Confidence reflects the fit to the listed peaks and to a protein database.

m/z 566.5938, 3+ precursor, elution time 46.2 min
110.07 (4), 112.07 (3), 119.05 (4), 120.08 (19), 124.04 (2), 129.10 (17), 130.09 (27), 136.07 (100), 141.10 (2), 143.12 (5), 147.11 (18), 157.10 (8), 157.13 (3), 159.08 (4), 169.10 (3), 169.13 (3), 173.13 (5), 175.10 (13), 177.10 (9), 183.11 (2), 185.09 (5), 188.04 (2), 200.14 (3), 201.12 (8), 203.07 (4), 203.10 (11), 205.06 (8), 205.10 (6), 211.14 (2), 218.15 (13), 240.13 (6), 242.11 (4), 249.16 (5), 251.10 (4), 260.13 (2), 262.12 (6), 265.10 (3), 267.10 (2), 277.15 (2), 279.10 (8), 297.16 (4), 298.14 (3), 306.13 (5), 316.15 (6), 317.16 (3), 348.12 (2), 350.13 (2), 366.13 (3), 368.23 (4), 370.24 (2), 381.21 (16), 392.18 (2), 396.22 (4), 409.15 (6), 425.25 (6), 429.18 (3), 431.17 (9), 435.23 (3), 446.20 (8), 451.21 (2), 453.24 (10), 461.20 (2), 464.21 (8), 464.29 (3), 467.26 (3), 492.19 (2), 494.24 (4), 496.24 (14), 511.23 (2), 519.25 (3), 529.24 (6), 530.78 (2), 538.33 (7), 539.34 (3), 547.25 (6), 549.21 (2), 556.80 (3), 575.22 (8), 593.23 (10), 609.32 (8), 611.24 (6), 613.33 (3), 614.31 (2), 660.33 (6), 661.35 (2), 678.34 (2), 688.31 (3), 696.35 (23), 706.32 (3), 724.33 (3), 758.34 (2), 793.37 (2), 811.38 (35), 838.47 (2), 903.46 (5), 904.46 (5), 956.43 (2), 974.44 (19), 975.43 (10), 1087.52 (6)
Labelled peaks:
y1: 147.11
y2: 218.15
y3: 381.21
y4: 496.24
y5: 609.32
y6: 696.35
y7: 811.38
y8: 974.44
y9: 1087.52
b2: 203.10
b3: 260.13
b5: 464.21
b6: 611.24
b7: 724.33
y1-18: 129.10
y1-17: 130.09
y2-18: 200.14
y2-17: 201.12
y6-18: 678.34
y7-18: 793.37
y8-18: 956.43
b2-18: 185.09
b3-18: 242.11
b5-18: 446.20
b6-64: 547.25
b6-18: 593.23
b7-64: 660.33
b7-18: 706.32
a2: 175.10
internal TG: 159.08
internal GF-28: 177.10
internal DS: 203.07
internal GM(ox): 205.06
internal GF: 205.10
internal IY-28: 249.16
internal YD-28: 251.10
internal GFG: 262.12
internal IY: 277.15
internal YD: 279.10
internal DSL-18: 298.14
internal DSL: 316.15
internal YDS-18: 348.12
internal DYA: 350.13
internal YDS: 366.13
internal IYD: 392.18
internal GFGM(ox): 409.15
internal DSLD: 431.17
imm F: 120.08
imm Y: 136.07
Shortlist:
1. TTGFGM(ox)IYDSLDYAK 99%
Modifications: oxidation on M6 | Chemical formula: C76H112N16O26S | Calculated monoisotopic mass: 1696.7654 Da | Bond coverage: 12 of 14 | From protein: Small ribosomal subunit protein eS24 (RPS24, P62847) | Location: 69-83 | Species: Homo sapiens | Neutral mass: 1696.760 Da | Order taken from the database: F4-G5

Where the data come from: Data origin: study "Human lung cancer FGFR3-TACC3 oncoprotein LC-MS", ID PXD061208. Sampled organism(s): Homo sapiens. The study looks for interaction partners that may mediate oncogenesis driven by the FGFR3-TACC3 fusion in lung cancer. FLAG immunoprecipitates from A549 cells expressing FGFR3 or one of two FGFR3-TACC3 fusion variants (FTS, FTL) were analysed by label-free quantitative proteomics. Conditions of this sample: strain: A549; material: cell lysate immunoprecipitate; genotype: FGFR3 overexpression; extract: anti-FLAG immunoprecipitation. The protease used was trypsin. Instrument: Orbitrap Exploris 480; fragmentation: HCD.